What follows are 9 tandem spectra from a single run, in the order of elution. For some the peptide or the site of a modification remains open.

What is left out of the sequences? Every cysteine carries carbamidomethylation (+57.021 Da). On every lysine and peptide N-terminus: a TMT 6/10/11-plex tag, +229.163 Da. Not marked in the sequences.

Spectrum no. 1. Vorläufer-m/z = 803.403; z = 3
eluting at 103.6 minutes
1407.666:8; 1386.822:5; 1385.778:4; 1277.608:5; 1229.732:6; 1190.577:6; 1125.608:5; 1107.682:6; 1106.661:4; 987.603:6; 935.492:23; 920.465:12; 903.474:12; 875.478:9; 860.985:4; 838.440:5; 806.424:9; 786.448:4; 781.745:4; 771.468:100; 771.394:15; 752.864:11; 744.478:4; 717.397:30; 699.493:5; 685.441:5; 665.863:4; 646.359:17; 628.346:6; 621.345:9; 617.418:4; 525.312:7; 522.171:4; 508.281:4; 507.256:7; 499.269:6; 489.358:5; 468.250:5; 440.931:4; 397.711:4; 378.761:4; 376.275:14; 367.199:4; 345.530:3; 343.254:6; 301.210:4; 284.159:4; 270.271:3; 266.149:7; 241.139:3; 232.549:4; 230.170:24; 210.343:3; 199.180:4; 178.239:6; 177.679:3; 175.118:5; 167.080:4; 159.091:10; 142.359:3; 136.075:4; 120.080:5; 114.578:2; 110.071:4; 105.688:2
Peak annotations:
175.12: y1 +R
525.31: y5
838.44: y8 +PSE
935.49: y9 +P
468.25: y9++
1407.67: y14
752.86: y15++ +P
343.25: b1 +I
646.36: b4 +SSE
717.40: b5 +A
903.47: b6 +W
508.28: y5-NH3
628.35: b4-H2O
875.48: a6
266.15: int(PPA)
159.09: imm(W)
230.17: whole tag
Shortlist:
  ISSEAWPPAGSCPPSEPGPVR with an M+1 precursor - good
Theoretical neutral mass: 2406.1841 Da
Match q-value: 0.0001
Neutral mass: 2407.187 Da (M+1 peak)

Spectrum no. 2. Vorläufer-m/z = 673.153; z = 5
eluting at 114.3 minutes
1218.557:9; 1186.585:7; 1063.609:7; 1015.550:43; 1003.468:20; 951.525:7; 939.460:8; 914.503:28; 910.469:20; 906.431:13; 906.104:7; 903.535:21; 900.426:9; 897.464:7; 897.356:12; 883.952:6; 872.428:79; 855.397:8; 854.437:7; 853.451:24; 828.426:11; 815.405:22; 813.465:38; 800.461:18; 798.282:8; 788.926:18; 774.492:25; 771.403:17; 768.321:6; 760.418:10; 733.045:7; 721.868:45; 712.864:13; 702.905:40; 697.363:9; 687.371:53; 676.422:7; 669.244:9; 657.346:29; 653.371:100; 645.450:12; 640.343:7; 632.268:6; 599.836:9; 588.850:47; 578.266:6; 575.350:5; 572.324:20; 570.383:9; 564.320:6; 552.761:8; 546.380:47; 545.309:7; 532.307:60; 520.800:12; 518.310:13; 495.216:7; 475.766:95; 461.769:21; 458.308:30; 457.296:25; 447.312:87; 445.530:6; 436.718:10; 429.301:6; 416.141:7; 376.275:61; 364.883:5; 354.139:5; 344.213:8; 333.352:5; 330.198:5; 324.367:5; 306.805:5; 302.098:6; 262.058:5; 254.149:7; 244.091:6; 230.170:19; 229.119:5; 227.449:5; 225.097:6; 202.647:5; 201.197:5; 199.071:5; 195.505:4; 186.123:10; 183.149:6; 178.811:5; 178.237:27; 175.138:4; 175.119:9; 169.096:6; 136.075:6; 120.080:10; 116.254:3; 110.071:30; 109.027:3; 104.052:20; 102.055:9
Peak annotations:
376.28: y1 +K
447.31: y2 +A
546.38: y3 +V
645.45: y4 +V
774.49: y5 +E
903.54: y6 +E
520.80: y7++ +H
564.32: y8++ +S
599.84: y9++ +A
657.35: y10++ +D
721.87: y11++ +E
771.40: y12++ +V
828.43: y13++ +N
457.30: b3 +AGV
570.38: b4 +L
813.47: b7 +AGD
475.77: b8++ +H
1063.61: b9 +L
532.31: b9++
588.85: b10++ +I
653.37: b11++ +E
702.91: b12++ +V
760.42: b13++ +N(deam)
788.93: b14++ +G
853.45: b15++ +E
910.47: b16++ +N
906.10: b24+++
712.86: y11-H2O++
429.30: a3
225.10: int(SH)
229.12: int(EV)
244.09: int(EN)
302.10: int(N(deam)GE)
354.14: int(SHE)
416.14: int(N(deam)GEN)
495.22: int(HEEV)
102.06: imm(E)
110.07: imm(H)
230.17: whole tag
906.43: b24+++ M+1
Shortlist:
  AGVLAGDHLIEVN(deam)GENVEDASHEEVVAK with an M+1 precursor - good
Theoretical neutral mass: 3359.7251 Da
Neutral mass: 3360.729 Da (M+1 peak)

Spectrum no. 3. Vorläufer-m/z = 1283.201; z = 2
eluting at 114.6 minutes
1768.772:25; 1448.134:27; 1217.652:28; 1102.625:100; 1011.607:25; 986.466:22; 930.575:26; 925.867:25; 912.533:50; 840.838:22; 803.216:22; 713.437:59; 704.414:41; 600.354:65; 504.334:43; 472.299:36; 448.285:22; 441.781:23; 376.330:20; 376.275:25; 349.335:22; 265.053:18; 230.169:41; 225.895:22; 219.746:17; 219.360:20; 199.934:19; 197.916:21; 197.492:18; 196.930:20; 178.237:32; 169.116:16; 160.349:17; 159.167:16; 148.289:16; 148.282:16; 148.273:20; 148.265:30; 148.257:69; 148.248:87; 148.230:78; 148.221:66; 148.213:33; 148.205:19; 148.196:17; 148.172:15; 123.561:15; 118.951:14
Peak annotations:
376.28: y1 +K
504.33: y3 +GA
704.41: y5 +AE
930.58: y7 +LI
1102.63: y9 +GD
1217.65: y10 +N(deam)
472.30: b2 +EI
600.35: b4 +GA
713.44: b5 +I
912.53: b7 +AQ
1011.61: b8 +V
230.17: whole tag
Shortlist:
  EIGAIAQVHAEN(deam)GDLIAEGAK - good
Theoretical neutral mass: 2564.3852 Da
Neutral mass: 2564.387 Da

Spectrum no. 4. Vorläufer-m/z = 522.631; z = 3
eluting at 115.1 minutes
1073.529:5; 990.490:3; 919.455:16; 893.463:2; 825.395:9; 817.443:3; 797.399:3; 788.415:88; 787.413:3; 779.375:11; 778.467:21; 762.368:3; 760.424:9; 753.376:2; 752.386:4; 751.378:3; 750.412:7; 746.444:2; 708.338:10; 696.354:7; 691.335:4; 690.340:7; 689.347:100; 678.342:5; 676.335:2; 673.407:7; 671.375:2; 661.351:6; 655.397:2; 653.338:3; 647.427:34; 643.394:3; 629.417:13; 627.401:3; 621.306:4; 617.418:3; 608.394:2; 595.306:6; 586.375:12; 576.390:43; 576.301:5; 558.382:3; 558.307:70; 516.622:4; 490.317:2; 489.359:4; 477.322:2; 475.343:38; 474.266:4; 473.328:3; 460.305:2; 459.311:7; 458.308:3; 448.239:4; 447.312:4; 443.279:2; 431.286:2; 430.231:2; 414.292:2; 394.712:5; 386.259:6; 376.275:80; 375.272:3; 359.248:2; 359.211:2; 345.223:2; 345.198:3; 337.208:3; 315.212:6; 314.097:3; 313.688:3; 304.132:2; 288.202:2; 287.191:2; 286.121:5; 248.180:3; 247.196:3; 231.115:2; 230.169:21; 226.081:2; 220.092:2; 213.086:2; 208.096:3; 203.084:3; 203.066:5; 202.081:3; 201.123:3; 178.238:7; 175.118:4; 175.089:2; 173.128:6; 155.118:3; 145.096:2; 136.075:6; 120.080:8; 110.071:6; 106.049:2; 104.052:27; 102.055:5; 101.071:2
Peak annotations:
376.28: y1 +K
475.34: y2 +V
576.39: y3 +T
647.43: y4 +A
778.47: y5 +M
287.19: b1 +G
386.26: b2 +V
443.28: b3 +G
558.31: b4 +D
689.35: b5 +M
788.42: b6 +V
919.46: b7 +M
990.49: b8 +A
359.25: y1-NH3
558.38: y3-H2O
629.42: y4-H2O
315.21: y4-H2O++
1073.53: b9-H2O
661.35: a5
760.42: a6
516.62: parent-H2O+++
173.13: int(TV-CO)
175.09: int(MA-CO)
201.12: int(TV)
203.08: int(MA)
231.12: int(MV)
286.12: int(MAT-H2O)
304.13: int(MAT)
104.05: imm(M)
230.17: whole tag
Shortlist:
  GVGDMVMATVK - firm
Theoretical neutral mass: 1564.8723 Da
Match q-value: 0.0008
Neutral mass: 1564.871 Da

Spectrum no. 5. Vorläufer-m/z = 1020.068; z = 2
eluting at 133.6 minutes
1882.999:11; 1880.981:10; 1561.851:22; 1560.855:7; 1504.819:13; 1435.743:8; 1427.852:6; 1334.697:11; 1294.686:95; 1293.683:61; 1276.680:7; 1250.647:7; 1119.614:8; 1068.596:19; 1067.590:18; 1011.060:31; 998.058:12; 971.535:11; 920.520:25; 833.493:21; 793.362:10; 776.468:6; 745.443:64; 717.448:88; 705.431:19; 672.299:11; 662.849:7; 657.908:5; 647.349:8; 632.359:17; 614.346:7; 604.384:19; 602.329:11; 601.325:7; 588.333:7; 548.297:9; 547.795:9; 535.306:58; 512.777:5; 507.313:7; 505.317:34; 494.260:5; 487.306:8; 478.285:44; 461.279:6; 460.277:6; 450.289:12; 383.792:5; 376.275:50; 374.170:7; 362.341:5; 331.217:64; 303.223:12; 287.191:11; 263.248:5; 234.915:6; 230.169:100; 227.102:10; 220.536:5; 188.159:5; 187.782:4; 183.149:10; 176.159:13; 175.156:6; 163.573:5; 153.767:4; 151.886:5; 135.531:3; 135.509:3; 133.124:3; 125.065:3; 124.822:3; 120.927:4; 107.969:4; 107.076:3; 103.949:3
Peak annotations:
376.28: y1 +K
505.32: y2 +E
604.38: y3 +V
705.43: y4 +T
776.47: y5 +A
833.49: y6 +G
920.52: y7 +S
1067.59: y8 +F
1293.68: y10 +PE
647.35: y10++
1560.86: y13 +GPI
331.22: b1 +T
478.29: b2 +F
535.31: b3 +G
632.36: b4 +P
745.44: b5 +I
971.54: b7 +PE
487.31: y2-H2O
460.28: b2-H2O
614.35: b4-H2O
303.22: a1
450.29: a2
507.31: a3
717.45: a5
1011.06: parent-NH3++
227.10: int(PE)
374.17: int(PEF)
230.17: whole tag
1068.60: y8 M+1
1294.69: y10 M+1
1561.85: y13 M+1
Shortlist:
  TFGPIPEFSGATVEK with an M+1 precursor - firm
Theoretical neutral mass: 2037.1188 Da
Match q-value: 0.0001
Neutral mass: 2038.121 Da (M+1 peak)

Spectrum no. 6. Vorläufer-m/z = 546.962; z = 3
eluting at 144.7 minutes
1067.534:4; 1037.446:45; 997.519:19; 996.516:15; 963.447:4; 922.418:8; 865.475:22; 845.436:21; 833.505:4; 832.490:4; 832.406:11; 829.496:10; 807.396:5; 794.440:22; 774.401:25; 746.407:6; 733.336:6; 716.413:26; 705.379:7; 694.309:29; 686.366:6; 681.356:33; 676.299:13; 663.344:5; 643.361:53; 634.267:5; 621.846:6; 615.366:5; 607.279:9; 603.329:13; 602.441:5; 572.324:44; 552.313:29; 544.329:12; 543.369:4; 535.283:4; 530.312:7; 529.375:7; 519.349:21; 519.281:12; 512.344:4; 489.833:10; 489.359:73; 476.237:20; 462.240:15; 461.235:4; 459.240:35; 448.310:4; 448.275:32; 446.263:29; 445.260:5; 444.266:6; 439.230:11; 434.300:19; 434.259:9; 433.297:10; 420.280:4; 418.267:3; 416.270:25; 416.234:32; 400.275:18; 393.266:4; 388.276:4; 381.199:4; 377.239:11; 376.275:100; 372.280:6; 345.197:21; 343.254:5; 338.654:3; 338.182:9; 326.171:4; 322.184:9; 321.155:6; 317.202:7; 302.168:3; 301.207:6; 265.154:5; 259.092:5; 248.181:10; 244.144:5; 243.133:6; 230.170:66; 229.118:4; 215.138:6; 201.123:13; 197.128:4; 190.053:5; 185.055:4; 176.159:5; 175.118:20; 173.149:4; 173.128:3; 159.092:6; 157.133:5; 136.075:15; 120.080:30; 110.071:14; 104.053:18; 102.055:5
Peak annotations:
175.12: y1 +R
338.18: y2 +Y
439.23: y3 +T
552.31: y4 +L
681.36: y5 +E
794.44: y6 +L
865.48: y7 +A
996.52: y8 +M
345.20: b1 +N(deam)
459.24: b2 +N
572.32: b3 +I
643.36: b4 +A
774.40: b5 +M
845.44: b6 +A
321.16: y2-NH3
535.28: y4-NH3
663.34: y5-H2O
317.20: a1
544.33: a3
615.37: a4
746.41: a5
102.06: imm(E)
104.05: imm(M)
136.08: imm(Y)
230.17: whole tag
Shortlist:
  N(deam)NIAMALELTYR - good
Theoretical neutral mass: 1637.8650 Da
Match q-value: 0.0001
Neutral mass: 1637.864 Da

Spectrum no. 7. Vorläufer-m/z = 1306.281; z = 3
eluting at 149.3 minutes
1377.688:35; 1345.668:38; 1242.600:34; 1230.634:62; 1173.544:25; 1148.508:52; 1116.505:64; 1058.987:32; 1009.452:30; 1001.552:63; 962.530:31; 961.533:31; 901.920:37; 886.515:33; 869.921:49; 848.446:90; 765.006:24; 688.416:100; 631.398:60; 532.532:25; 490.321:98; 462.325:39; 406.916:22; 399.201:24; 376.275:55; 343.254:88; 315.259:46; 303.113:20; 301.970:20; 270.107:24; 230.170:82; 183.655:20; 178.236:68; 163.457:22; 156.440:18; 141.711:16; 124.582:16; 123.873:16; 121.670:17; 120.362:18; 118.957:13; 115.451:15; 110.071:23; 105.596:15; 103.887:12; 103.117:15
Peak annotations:
376.28: y1 +K
631.40: y4 +PGT
688.42: y5 +G
848.45: y6 +C
961.53: y7 +I
1377.69: y11
343.25: b1 +L
490.32: b2 +F
886.52: b6
1001.55: b7 +D
1345.67: b10 +QTD
1009.45: b16++
315.26: a1
462.33: a2
270.11: int(GPD)
110.07: imm(H)
230.17: whole tag
962.53: y7 M+1
Shortlist:
  LFPEGLDQTDM(ox)HGDSEYNIMFGPDICGPGTK with an M+1 precursor - fair
  LFPEGLDQTDMHGDSEYNIM(ox)FGPDICGPGTK with an M+1 precursor - speculative
  LFPEGLDQTDM(ox)HGDSEYN(deam)IMFGPDICGPGTK - speculative
Neutral mass: 3915.821 Da (M+1 peak)

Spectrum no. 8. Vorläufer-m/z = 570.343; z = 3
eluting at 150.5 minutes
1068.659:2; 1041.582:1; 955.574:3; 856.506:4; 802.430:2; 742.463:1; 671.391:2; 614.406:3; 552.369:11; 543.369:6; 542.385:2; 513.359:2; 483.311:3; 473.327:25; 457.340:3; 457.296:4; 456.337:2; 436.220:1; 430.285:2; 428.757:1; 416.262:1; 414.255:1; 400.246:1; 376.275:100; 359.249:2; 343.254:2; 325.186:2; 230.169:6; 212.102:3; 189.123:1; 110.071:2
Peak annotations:
189.12: y2 +AV
430.29: b2 +VT
543.37: b3 +I
614.41: b4 +A
742.46: b5 +Q
856.51: b7 +GG
955.57: b8 +V
1068.66: b9 +L
230.17: whole tag
Shortlist:
  VTIAQGGVLPNIQAV - good
Theoretical neutral mass: 1708.0086 Da
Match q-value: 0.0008
Neutral mass: 1708.007 Da

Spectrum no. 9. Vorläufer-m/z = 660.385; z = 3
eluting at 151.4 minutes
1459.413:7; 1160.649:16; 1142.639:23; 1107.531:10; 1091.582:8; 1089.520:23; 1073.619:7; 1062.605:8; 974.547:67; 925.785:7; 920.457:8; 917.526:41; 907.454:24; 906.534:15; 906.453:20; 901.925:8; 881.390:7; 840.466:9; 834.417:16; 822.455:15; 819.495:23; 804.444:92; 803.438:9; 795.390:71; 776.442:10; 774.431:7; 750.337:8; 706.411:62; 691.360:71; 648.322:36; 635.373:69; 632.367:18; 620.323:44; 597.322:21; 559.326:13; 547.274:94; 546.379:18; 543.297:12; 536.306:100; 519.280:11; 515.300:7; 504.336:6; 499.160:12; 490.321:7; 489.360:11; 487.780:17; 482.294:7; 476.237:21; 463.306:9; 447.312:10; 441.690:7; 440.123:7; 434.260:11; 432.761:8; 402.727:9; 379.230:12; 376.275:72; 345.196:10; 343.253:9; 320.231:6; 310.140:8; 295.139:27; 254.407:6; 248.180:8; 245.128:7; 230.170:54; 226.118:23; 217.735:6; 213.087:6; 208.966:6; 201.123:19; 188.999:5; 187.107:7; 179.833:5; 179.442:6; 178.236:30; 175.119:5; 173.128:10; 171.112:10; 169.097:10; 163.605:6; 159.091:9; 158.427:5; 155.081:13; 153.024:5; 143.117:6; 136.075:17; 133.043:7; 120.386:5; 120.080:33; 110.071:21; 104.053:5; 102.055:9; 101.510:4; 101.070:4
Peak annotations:
376.28: y1 +K
536.31: y2 +C
635.37: y3 +V
706.41: y4 +A
819.50: y5 +L
906.53: y6 +S
434.26: b2 +FG
620.32: b4 +AN(deam)
691.36: b5 +A
804.44: b6 +I
917.53: b7 +L
974.55: b8 +G
1073.62: b9 +V
1160.65: b10 +S
519.28: y2-NH3
345.20: y4-NH3++
1142.64: b10-H2O
143.12: int(LG-CO)
169.10: int(VS-H2O)
171.11: int(LG)
173.13: int(SL-CO)
187.11: int(VS)
201.12: int(SL)
120.08: imm(F)
133.04: imm(C(cam))
230.17: whole tag
Shortlist:
  FGAN(deam)AILGVSLAVCK - firm
Theoretical neutral mass: 1978.1327 Da
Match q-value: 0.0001
Neutral mass: 1978.133 Da

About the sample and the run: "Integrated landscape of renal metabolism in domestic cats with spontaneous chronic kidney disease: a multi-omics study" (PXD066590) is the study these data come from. The sample was taken from Felis catus. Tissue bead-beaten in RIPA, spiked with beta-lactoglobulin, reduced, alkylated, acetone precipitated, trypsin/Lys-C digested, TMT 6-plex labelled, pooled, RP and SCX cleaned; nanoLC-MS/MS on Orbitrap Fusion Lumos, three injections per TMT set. Conditions of this sample: material: kidney cortex. Digestion of the proteins employed trypsin. Analysis was carried out on Orbitrap Fusion Lumos.